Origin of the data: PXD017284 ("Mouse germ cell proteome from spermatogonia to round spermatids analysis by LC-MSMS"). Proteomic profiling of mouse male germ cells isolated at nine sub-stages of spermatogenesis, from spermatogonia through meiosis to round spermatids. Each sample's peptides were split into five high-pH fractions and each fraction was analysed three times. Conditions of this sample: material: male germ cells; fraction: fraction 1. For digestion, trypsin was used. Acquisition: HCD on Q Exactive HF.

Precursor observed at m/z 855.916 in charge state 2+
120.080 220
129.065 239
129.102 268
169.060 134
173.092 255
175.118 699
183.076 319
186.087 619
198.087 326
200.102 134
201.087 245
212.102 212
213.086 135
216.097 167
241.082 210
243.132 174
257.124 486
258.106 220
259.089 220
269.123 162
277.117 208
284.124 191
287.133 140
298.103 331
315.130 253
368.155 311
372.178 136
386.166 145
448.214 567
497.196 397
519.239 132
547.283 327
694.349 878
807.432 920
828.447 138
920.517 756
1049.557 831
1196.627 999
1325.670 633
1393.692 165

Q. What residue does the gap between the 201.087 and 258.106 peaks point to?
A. Here the gap is 57.019, a match for glycine (G) with its residue mass of 57.021.

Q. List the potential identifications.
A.
* EAGQEFEIIFVSADR (prob. 99%)

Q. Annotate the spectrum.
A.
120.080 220 imm. F
129.065 239 int AG
129.102 268 ?
169.060 134 ?
173.092 255 a2
175.118 699 y1
183.076 319 b2-H2O
186.087 619 int GQ
198.087 326 ?
200.102 134 ?
201.087 245 b2
212.102 212 ?
213.086 135 ?
216.097 167 ?
241.082 210 ?
243.132 174 int EI
257.124 486 int AGQ
258.106 220 b3
259.089 220 ?
269.123 162 ?
277.117 208 int EF
284.124 191 ?
287.133 140 ?
298.103 331 ?
315.130 253 int GQE
368.155 311 b4-H2O
372.178 136 ?
386.166 145 b4
448.214 567 y4
497.196 397 b5-H2O
519.239 132 int EFEI
547.283 327 y5
694.349 878 y6
807.432 920 y7
828.447 138 ?
920.517 756 y8
1049.557 831 y9
1196.627 999 y10
1325.670 633 y11
1393.692 165 ?

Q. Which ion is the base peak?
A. The identity of the m/z 1196.627 peak is y10: the last 10 residues (FEIIFVSADR), charge 1+.